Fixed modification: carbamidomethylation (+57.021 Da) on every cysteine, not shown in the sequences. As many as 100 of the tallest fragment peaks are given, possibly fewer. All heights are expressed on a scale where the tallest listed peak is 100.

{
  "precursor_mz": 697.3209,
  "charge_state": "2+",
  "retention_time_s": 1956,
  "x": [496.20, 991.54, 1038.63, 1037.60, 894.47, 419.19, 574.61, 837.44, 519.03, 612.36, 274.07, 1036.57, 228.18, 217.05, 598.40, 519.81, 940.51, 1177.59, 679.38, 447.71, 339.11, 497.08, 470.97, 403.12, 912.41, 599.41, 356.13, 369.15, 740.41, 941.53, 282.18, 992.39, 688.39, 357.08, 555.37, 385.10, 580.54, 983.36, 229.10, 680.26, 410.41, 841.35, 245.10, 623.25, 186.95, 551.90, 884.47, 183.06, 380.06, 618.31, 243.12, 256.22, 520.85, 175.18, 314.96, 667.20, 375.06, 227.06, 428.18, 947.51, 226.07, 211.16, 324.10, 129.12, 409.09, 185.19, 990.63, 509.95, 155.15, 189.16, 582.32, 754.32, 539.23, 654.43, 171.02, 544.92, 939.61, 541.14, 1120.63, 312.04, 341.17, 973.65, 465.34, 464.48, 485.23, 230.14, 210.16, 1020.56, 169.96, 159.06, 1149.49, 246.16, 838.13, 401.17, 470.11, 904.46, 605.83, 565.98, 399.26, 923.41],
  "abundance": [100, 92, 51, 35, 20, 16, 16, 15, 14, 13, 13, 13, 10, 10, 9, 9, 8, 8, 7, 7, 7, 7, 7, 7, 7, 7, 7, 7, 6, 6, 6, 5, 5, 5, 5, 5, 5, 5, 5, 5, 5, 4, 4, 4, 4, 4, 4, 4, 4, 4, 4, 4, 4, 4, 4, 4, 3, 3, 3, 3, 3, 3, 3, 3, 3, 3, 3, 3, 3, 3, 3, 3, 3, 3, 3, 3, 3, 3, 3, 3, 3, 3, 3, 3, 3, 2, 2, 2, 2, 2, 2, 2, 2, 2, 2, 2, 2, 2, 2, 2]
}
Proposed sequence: TDGEPGPQGWSPR(+10.01) (confidence 99%)
PTMs: a heavy SILAC label on R13
Calculated mass: 1392.6298 Da
Precursor error: -1.8 ppm
Explained intensity: 45%
Protein match: dCTP pyrophosphatase 1 (DCTPP1, Q9H773)
Stretches of unproven order: T1-D2
Interpreted peaks: imm W at 159.06, y1 at 185.19, a2 at 189.16, b2 at 217.05, b3 at 274.07, y2 at 282.18, y3 at 369.15, b4-H2O at 385.10, b4 at 403.12, y7²⁺ at 419.19, y9²⁺ at 496.20, b6-H2O at 539.23, y4 at 555.37, y5 at 612.36, b7 at 654.43, y6 at 740.41, y7 at 837.44, y8 at 894.47, y9 at 991.54, y9 isotope at 992.39, y10 at 1120.63, y11 at 1177.59

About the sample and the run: Sampled organism(s): Homo sapiens. Experimental condition: strain: HEK293 Flp-In T-REx; material: whole cell lysate; medium: SILAC DMEM high glucose with 10% dialyzed FBS; time: 72 h after siRNA transfection; silac mix: TRABD siRNA versus non-targeting siRNA. Protease: trypsin. Setup: Orbitrap Ascend, HCD. Low-resolution MS/MS; allow 0.5 m/z on fragment masses.